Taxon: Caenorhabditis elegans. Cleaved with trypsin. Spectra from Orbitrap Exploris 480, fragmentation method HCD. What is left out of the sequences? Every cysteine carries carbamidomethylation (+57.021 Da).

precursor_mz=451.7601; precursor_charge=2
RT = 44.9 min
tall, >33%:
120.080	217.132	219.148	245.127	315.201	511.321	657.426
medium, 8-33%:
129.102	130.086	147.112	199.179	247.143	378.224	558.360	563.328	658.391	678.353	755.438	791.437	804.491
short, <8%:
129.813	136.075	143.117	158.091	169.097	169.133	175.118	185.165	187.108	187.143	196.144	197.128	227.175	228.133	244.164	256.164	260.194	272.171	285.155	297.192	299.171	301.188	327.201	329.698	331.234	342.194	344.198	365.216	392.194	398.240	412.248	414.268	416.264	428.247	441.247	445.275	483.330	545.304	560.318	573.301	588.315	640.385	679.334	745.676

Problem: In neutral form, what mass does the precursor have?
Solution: It comes to 901.506 Da, via (m/z − 1.00728) × 2.

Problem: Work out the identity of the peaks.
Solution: 120.080 = immonium F | 129.102 = y1-H2O | 130.086 = y1-NH3 | 147.112 = y1 | 169.097 = int. PA | 169.133 = int. PV-CO | 197.128 = int. PV | 217.132 = a2 | 245.127 = b2 | 256.164 = y5 2+ | 297.192 = y3-H2O | 315.201 = y3 | 329.698 = y6 2+ | 365.216 = int. PVPA | 378.224 = y7 2+ | 392.194 = b3 | 414.268 = y4 | 441.247 = int. PFPV | 511.321 = y5 | 560.318 = a5 | 588.315 = b5 | 658.391 = y6 | 755.438 = y7

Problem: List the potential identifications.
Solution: FPFPVPAK (firm)

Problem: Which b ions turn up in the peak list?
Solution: b2, b3 and b5.